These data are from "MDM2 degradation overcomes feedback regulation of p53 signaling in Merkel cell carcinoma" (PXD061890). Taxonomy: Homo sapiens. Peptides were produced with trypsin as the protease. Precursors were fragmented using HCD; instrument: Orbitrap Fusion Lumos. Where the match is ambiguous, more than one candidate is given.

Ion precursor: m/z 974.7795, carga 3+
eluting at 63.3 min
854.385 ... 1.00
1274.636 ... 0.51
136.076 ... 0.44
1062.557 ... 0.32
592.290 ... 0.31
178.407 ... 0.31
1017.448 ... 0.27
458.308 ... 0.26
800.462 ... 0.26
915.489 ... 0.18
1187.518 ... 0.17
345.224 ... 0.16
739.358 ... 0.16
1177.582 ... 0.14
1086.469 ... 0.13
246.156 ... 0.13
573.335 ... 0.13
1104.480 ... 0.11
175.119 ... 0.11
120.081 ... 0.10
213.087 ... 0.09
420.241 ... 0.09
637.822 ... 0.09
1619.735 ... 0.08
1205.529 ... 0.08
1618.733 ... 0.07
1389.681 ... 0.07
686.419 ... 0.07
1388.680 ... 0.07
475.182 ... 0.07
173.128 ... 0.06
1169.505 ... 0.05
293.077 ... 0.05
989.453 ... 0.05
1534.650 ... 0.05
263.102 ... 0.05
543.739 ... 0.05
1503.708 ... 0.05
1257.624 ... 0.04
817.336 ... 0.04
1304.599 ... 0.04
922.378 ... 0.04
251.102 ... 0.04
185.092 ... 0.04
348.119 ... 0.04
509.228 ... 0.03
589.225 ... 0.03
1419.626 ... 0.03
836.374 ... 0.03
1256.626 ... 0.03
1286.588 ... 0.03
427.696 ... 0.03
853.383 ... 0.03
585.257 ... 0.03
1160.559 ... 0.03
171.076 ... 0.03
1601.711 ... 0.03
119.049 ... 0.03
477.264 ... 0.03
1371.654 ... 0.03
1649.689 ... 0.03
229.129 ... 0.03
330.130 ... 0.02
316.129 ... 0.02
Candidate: (tmtpro)-DGDFDYSTVDDNPDFDNLDIVAR [very high]
PTMs: a TMTpro tag on the N-terminus | Chemical formula: C120[13C]7H185N29[15N]2O48 | Precursor error: +0.1 ppm | Matched intensity: 88% | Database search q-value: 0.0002 | Protein's organism: Homo sapiens | Neutral mass: 2921.317 Da
Peak labels:
854.385 ... 1.00 [b5]
1274.636 ... 0.51 [y11]
136.076 ... 0.44 [Y immonium]
1062.557 ... 0.32 [y9]
592.290 ... 0.31 [b3]
178.407 ... 0.31 [unassigned]
1017.448 ... 0.27 [b6]
458.308 ... 0.26 [y4]
800.462 ... 0.26 [y7]
915.489 ... 0.18 [y8]
1187.518 ... 0.17 [b8-H2O]
345.224 ... 0.16 [y3]
739.358 ... 0.16 [b4]
1177.582 ... 0.14 [y10]
1086.469 ... 0.13 [b7-H2O]
246.156 ... 0.13 [y2]
573.335 ... 0.13 [y5]
1104.480 ... 0.11 [b7]
175.119 ... 0.11 [y1]
120.081 ... 0.10 [F immonium]
213.087 ... 0.09 [internal PD]
420.241 ... 0.09 [b1]
637.822 ... 0.09 [y11++]
1619.735 ... 0.08 [y14 isotope]
1205.529 ... 0.08 [b8]
1618.733 ... 0.07 [y14]
1389.681 ... 0.07 [y12 isotope]
686.419 ... 0.07 [y6]
1388.680 ... 0.07 [y12]
475.182 ... 0.07 [internal PDFD]
173.128 ... 0.06 [unassigned]
1169.505 ... 0.05 [unassigned]
293.077 ... 0.05 [unassigned]
989.453 ... 0.05 [a6]
1534.650 ... 0.05 [b11]
263.102 ... 0.05 [internal DF]
543.739 ... 0.05 [unassigned]
1503.708 ... 0.05 [y13]
1257.624 ... 0.04 [y11-H2O isotope]
817.336 ... 0.04 [unassigned]
1304.599 ... 0.04 [b9]
922.378 ... 0.04 [unassigned]
251.102 ... 0.04 [internal YS]
185.092 ... 0.04 [internal PD-CO]
348.119 ... 0.04 [unassigned]
509.228 ... 0.03 [unassigned]
589.225 ... 0.03 [internal PDFDN]
1419.626 ... 0.03 [b10]
836.374 ... 0.03 [b5-H2O]
1256.626 ... 0.03 [y11-H2O]
1286.588 ... 0.03 [b9-H2O]
427.696 ... 0.03 [unassigned]
853.383 ... 0.03 [unassigned]
585.257 ... 0.03 [unassigned]
1160.559 ... 0.03 [y10-NH3]
171.076 ... 0.03 [unassigned]
1601.711 ... 0.03 [y14-NH3]
119.049 ... 0.03 [unassigned]
477.264 ... 0.03 [b2]
1371.654 ... 0.03 [y12-NH3]
1649.689 ... 0.03 [unassigned]
229.129 ... 0.03 [y2-NH3]
330.130 ... 0.02 [internal VDD]
316.129 ... 0.02 [unassigned]